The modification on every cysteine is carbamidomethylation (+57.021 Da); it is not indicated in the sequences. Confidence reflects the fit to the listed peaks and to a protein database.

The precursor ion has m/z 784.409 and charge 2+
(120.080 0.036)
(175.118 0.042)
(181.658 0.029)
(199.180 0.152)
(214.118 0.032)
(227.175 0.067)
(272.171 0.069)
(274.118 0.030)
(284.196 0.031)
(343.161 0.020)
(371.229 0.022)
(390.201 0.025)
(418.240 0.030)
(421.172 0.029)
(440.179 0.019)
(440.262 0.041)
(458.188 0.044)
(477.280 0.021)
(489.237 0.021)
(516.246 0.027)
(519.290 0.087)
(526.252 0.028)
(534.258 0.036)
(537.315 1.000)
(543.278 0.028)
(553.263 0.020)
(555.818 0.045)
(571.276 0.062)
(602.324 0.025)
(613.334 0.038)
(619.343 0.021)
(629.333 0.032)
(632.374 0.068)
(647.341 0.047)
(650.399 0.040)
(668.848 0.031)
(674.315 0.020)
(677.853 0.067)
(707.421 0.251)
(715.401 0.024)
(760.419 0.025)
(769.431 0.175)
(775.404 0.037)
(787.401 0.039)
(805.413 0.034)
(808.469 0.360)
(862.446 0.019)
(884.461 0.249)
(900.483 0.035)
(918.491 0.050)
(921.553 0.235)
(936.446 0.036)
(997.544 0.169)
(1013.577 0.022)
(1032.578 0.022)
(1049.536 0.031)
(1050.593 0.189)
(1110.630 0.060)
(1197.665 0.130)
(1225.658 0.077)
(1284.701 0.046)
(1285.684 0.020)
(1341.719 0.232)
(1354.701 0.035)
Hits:
1) GGVEDLIDHITSGVR: 99%
Mods: none
Explained intensity: 30%
Bond coverage: 10 of 14
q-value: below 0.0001
Source protein: GMP reductase (guaB1, P9WKI3)
Protein's organism: Mycobacterium tuberculosis
Observed mass: 1566.803 Da
Order not fixed by the main ion series: G1-V3, S12-V14
Fragment annotation:
175.12 y1
214.12 b3
343.16 b4
418.24 y4
440.18 b5-18
458.19 b5
519.29 y5
543.28 a6
553.26 b6-18
555.82 y10^2
571.28 b6
613.33 y11^2
632.37 y6
668.85 y12-18^2
677.85 y12^2
769.43 y7
775.40 prec-18^2
884.46 y8
936.45 b9
997.54 y9
1049.54 b10
1110.63 y10
1225.66 y11
1354.70 y12
Likely interfering peptide: LLGSFELTGIPPAPR/2 at m/z 784.45, with b2 227.18, y2 272.17, b3 284.20, b4 371.23, y4 440.26, y5 537.32, b6 647.34, y6 650.40, y7 707.42, y8 808.47, b9 918.49, y9 921.55, y10 1050.59, y11 1197.67, y12 1284.70, y13 1341.72

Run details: Sample species: Mycobacterium tuberculosis H37Rv. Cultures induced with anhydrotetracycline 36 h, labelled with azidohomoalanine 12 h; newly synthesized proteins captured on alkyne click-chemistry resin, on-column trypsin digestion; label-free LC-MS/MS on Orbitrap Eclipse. For digestion, trypsin was used. The instrument used was Orbitrap Eclipse.